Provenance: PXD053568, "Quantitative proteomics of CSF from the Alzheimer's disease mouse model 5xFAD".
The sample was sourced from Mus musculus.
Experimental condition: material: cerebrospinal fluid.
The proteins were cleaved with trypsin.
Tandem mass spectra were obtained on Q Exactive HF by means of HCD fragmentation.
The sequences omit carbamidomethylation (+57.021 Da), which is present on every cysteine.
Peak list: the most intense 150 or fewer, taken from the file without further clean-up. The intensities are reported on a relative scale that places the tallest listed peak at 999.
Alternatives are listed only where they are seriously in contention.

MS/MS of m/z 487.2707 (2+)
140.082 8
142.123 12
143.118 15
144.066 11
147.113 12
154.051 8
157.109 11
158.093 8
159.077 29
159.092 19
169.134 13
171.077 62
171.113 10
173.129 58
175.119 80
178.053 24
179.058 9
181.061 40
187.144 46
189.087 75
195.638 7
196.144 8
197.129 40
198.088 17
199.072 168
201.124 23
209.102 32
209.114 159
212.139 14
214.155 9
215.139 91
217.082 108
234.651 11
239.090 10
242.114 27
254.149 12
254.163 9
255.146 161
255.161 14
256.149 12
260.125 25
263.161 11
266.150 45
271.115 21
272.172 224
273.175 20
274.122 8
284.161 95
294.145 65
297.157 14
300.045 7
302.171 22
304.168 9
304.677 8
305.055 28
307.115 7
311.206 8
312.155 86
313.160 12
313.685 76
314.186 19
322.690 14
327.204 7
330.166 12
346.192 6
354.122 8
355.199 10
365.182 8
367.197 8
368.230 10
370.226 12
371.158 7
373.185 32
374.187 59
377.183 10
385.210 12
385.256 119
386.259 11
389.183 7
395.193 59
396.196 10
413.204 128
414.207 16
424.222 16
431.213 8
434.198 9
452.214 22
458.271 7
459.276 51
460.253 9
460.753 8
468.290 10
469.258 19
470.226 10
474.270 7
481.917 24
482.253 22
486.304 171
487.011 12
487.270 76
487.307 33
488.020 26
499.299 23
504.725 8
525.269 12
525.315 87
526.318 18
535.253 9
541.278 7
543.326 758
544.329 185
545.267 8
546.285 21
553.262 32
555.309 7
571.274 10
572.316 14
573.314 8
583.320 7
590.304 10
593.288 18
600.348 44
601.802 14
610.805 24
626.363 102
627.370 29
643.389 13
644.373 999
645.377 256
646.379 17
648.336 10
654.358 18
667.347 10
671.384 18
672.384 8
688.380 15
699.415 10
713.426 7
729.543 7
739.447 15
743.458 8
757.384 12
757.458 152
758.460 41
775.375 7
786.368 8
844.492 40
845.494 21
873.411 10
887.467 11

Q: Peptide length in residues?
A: Peptide length = 9 residues.

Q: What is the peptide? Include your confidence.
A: ESITGTLPR, probability 99%

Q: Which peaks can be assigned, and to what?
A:
y1-H2O	157.109
y1-NH3	158.093
int(TG)	159.077
int(SI-CO)	173.129
y1	175.119
int(IT-CO)	187.144
a2	189.087
int(IT-H2O)	197.129
b2-H2O	199.072
int(SI)	201.124
int(IT)	215.139
b2	217.082
y4-H2O++	234.651
int(TGT-H2O)	242.114
y2-H2O	254.163
y2-NH3	255.146
y2-NH3 iso1	256.149
int(TGT)	260.125
y5-H2O++	263.161
y2	272.172
y2 iso1	273.175
a3	302.171
b3-H2O	312.155
b3-H2O iso1	313.160
y6-H2O++	313.685
y6-H2O++ iso1	314.186
y6++	322.690
b3	330.166
y3-NH3	368.230
y7-H2O++	370.226
y3	385.256
y3 iso1	386.259
b4-H2O	413.204
b4-H2O iso1	414.207
b4	431.213
y4-H2O	468.290
b5-H2O	470.226
precursor++	487.270
y5-H2O	525.315
y5-H2O iso1	526.318
y5	543.326
y5 iso1	544.329
b6-H2O	571.274
y6-H2O	626.363
y6-H2O iso1	627.370
y6	644.373
y6 iso1	645.377
y6 iso2	646.379
y7-H2O	739.447
y7	757.458
y7 iso1	758.460
y8	844.492
y8 iso1	845.494

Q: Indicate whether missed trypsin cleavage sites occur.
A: None were missed.

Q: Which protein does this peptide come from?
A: Plasma kallikrein (Klkb1, P26262), residues 81 to 89.

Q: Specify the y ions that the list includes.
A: y1, y2, y3, y5, y6, y7 and y8.

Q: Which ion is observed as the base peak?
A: m/z 644.373 = y6; the last 6 residues (TGTLPR), charge 1+.